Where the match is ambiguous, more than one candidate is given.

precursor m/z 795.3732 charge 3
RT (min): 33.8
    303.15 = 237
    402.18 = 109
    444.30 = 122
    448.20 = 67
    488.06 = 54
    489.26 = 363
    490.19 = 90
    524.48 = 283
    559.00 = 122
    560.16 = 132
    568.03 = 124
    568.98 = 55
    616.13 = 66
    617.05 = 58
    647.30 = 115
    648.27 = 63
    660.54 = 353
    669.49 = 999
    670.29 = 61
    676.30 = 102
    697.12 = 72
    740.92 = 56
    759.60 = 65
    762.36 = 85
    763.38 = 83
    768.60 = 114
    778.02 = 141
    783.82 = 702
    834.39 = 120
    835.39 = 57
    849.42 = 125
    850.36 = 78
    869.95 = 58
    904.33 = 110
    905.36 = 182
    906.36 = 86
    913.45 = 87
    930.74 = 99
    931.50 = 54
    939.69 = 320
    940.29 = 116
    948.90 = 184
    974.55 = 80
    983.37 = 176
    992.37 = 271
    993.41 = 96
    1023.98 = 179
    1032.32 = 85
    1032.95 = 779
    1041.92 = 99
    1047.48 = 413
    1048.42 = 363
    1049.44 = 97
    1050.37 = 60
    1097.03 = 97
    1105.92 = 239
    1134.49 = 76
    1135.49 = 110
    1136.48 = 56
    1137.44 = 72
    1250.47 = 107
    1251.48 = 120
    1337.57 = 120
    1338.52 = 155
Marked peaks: y2 at 303.15, y3 at 402.18, y4 at 489.26, y5 at 560.16, y6 at 647.30, y7 at 762.36, y8 at 849.42, y10 at 1047.48, y10^2+ at 524.48, y11 at 1134.49, y11^2+ at 568.03, y14^2+ at 697.12, b2 at 448.20, b4 at 676.30, b6 at 834.39, b7 at 905.36, b11 at 1250.47, b12 at 1337.57, b12^2+ at 669.49, b14^2+ at 768.60, b18^2+ at 948.90, b20^2+ at 1041.92, b21^2+ at 1105.92, b12-H2O^2+ at 660.54, b18-H2O^2+ at 939.69, b8 or b19^2+ at 992.37, y4 isotope at 490.19, b6 isotope at 835.39, y8 isotope at 850.36, b7 isotope at 906.36
Peptide matches:
* (tmt)-MSPMGTASGSNSPTSDSASVQR: 99%
Calculated mass: 2383.0947 Da
Share of listed intensity explained: 55%
Protein's organism: Homo sapiens
Order not fixed by the main ion series: M1-S2, P3-M4, G5-T6, G9-N11, P13-T14

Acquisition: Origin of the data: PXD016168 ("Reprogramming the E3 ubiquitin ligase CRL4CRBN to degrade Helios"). Organism(s): Homo sapiens. Recorded for this sample: run type: fraction series; strain: Jurkat; material: cells; health: T-cell acute lymphoblastic leukemia cell line; time: 4 hours; tmt channels: vehicle (DMSO) x3, ALV1 1 µM, ALV2 1 µM; fraction: 6. Proteolysis was carried out with trypsin. MS instrument: Orbitrap Fusion Lumos | fragmentation: CID. The fragment scans are low resolution (about ±0.5 m/z).